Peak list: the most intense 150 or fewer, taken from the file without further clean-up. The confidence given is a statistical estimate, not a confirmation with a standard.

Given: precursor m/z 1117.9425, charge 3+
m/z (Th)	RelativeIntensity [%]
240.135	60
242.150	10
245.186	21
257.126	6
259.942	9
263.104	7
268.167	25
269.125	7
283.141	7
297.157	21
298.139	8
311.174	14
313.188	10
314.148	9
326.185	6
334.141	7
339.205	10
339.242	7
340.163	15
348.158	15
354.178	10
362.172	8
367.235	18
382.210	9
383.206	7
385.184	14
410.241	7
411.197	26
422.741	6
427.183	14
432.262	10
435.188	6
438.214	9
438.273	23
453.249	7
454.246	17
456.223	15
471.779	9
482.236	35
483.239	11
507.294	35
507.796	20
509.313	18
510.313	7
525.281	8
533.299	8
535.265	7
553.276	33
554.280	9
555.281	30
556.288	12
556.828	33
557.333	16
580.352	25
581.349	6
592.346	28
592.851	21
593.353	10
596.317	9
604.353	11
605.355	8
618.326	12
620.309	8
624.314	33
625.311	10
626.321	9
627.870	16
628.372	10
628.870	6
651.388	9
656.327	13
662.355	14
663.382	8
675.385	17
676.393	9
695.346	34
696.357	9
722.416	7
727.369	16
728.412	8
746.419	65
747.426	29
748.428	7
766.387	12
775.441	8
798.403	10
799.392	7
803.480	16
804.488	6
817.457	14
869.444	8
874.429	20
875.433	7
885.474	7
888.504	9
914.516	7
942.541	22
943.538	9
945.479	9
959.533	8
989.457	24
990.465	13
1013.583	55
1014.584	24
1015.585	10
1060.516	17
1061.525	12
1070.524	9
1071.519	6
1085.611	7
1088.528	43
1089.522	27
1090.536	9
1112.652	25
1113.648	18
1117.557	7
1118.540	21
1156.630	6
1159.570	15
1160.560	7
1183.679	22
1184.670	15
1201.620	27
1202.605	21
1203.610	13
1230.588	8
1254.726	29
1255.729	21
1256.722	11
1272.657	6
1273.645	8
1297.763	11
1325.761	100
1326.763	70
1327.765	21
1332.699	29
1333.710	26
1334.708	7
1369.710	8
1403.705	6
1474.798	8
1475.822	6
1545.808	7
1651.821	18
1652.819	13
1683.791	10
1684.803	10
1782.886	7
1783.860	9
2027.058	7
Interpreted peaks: 240.135 [internal AAP], 242.150 [internal AVA], 245.186 [y2], 257.126 [internal AAGG], 268.167 [internal APV], 297.157 [internal PAAG], 298.139 [internal PAE], 311.174 [internal AAAP], 313.188 [internal AVAA], 334.141 [internal AFD], 339.205 [internal AAPV], 354.178 [internal PAAGG], 362.172 [internal FDV], 367.235 [internal PVAV], 411.197 [internal PAAGGG], 427.183 [internal PAEE], 432.262 [b4], 435.188 [internal TAFD], 438.273 [internal PVAVA], 471.779 [b10++], 507.294 [b11++], 507.796 [b11++ M+1], 509.313 [internal PVAVAA], 510.313 [internal PVAVAA M+1], 533.299 [b5], 555.281 [internal PAEEK], 556.288 [internal PAEEK M+1], 556.828 [b12++], 557.333 [b12++ M+1], 592.346 [b13++], 592.851 [b13++ M+1], 593.353 [b13++ M+2], 604.353 [b6], 605.355 [b6 M+1], 618.326 [y11++], 627.870 [b14++], 628.372 [b14++ M+1], 628.870 [b14++ M+2], 656.327 [internal PAEEKT], 663.382 [b15++], 675.385 [b7], 676.393 [b7 M+1], 728.412 [b8-H2O], 746.419 [b8], 747.426 [b8 M+1], 748.428 [b8 M+2], 885.474 [y19-H2O++], 888.504 [y8-H2O], 942.541 [b10], 943.538 [b10 M+1], 1013.583 [b11], 1014.584 [b11 M+1], 1015.585 [b11 M+2], 1085.611 [b27-H2O++], 1112.652 [b12], 1113.648 [b12 M+1], 1183.679 [b13], 1254.726 [b14], 1255.729 [b14 M+1], 1297.763 [a15], 1325.761 [b15], 1326.763 [b15 M+1], 1327.765 [b15 M+2], 1332.699 [y12], 1333.710 [y12 M+1], 1334.708 [y12 M+2], 1474.798 [y14], 1475.822 [b17-H2O], 1545.808 [y15], 2027.058 [y22]
Putative peptide: KFGVTAAAPVAVAAAPAAGGGAAAAPAEEKTAFDVIL, probability 0.90
Modifications: none
Monoisotopic mass: 3350.7874 Da
Cleavages seen: 16 of 36
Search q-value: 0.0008
Protein match: Multifunctional fusion protein (rplJL, A0A0K2G9H7)
Location: 213-249
Observed mass: 3350.806 Da

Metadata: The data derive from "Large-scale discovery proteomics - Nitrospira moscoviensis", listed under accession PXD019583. Sample source (organism): Nitrospira moscoviensis. Recorded for this sample: strain: M-1; genome: NZ_CP011801.1; material: cells; medium: NOB mineral salts medium with nitrite; setting: membrane bioreactor, steady state; extract: membrane protein fraction (DDM solubilised). Protease: chymotrypsin. Acquisition was done on Q Exactive.